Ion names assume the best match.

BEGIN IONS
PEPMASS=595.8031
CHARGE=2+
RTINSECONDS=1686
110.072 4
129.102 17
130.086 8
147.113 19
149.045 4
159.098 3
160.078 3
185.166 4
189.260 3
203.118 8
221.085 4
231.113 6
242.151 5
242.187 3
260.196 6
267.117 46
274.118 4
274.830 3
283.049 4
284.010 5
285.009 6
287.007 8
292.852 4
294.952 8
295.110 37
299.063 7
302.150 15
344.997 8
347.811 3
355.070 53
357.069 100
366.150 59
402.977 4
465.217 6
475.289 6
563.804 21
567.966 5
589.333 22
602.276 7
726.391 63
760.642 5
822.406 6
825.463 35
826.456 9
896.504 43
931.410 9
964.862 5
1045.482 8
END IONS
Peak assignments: 726.39 -> y6; 366.15 -> b3; 267.12 -> a2; 896.50 -> y8; 295.11 -> b2; 825.46 -> y7; 589.33 -> y5; 563.80 -> p-CH4SO^2; 147.11 -> y1; 129.10 -> y1-H2O; 302.15 -> b3-CH4SO; 931.41 -> b8; 130.09 -> y1-NH3; 602.28 -> b5; 475.29 -> y4; 260.20 -> y2; 231.11 -> b2-CH4SO; 465.22 -> b4; 242.15 -> int QL; 110.07 -> H immonium; 242.19 -> y2-H2O
ID: M[Oxidation]FAVHNSQLK, probability 0.99
Modifications: oxidation on M1 | Formula: C52H83N15O15S | Mass error: +0.2 ppm | Cleavages seen: 7 of 9 | Protein: Telomerase-binding protein EST1A (SMG6, Q86US8) | Organism: Homo sapiens | Order not fixed by the main ion series: M1-F2, S7-Q8

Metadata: Taxonomy: Homo sapiens. Peptide fragmentation: HCD.